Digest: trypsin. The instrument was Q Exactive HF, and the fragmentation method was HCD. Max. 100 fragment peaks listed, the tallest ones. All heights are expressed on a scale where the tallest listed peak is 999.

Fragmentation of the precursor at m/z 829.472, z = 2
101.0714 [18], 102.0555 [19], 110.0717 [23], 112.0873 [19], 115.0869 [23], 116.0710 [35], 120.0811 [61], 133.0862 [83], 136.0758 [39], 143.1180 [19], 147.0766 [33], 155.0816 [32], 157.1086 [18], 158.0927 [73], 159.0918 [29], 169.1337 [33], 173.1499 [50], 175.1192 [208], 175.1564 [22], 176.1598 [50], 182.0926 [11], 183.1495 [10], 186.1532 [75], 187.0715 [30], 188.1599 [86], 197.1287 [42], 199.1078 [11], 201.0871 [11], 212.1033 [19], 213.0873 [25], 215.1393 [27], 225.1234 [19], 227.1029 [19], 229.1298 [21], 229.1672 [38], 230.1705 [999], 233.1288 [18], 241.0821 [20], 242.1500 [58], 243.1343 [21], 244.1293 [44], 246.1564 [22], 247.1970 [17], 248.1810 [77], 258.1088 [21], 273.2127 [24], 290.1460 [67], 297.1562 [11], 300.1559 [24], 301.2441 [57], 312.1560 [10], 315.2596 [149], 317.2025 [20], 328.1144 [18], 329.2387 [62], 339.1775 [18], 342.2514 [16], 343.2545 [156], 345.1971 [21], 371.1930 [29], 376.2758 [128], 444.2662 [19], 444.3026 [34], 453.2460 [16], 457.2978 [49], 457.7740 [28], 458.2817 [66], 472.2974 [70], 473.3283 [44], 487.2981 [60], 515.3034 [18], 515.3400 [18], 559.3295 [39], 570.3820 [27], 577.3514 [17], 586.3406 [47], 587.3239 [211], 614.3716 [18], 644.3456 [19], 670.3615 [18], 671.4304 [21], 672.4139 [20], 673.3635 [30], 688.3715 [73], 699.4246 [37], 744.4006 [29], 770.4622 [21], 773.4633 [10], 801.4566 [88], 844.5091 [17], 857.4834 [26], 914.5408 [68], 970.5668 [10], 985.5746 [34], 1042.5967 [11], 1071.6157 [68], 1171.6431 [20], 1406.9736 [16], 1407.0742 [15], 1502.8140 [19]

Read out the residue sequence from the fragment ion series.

Precursor (2+) at m/z 829.472: neutral mass 1656.929 Da.

Take water plus a proton (19.018) as the start and read the y series from the C-terminus:
y1 175.1192: +156.1014 = R
y2 246.1564: +71.0372 = A
y4 487.2981: +241.1417 = possibly L/I + Q (order not shown)
y? 673.3635: +186.0654 = possibly W, or A + D, or E + G (order not shown)
y? 744.4006: +71.0371 = A
y? 857.4834: +113.0828 = L/I
y? 970.5668: +113.0834 = L/I
y? 1071.6157: +101.0489 = T
Between the last y ion and the whole peptide (MH+): 586.32 = a gap that this step does not resolve

b series, N-terminal end first, starting from the mass of a proton (1.007):
b1 343.2545: +342.2472 = L/I with the terminal +229.16
b2 472.2974: +129.0429 = E
b3 587.3239: +115.0265 = D
b4 688.3715: +101.0476 = T
b5 801.4566: +113.0851 = L/I
b6 914.5408: +113.0842 = L/I
b7 985.5746: +71.0338 = A
b8 1042.5967: +57.0221 = G
b9 1171.6431: +129.0464 = E

Together the steps give (+229.16)-LEDTLLAGE(241.1417 Da)AR, with each open stretch written as its mass. Mass does not tell L from I, so L stands for either.

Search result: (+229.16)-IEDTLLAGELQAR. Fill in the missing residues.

241.1417 = LQ (calculated 241.143)
The peptide's calculated mass is 1656.925 Da.

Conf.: 99%
Peak labels:
101.0714 immonium Q
102.0555 immonium E
112.0873 immonium R-17
157.1086 y1-18
158.0927 y1-17
175.1192 y1
229.1298 y2-17
230.1705 cleaved tag
242.1500 LAG internal
246.1564 y2
258.1088 AGE internal
300.1559 GEL internal
315.2596 a1
343.2545 b1
371.1930 ELQ internal
444.3026 a2
472.2974 b2
487.2981 y4
559.3295 a3
587.3239 b3
670.3615 b4-18
673.3635 y6
688.3715 b4
744.4006 y7
773.4633 a5
801.4566 b5
857.4834 y8
914.5408 b6
970.5668 y9
985.5746 b7
1042.5967 b8
1071.6157 y10
1171.6431 b9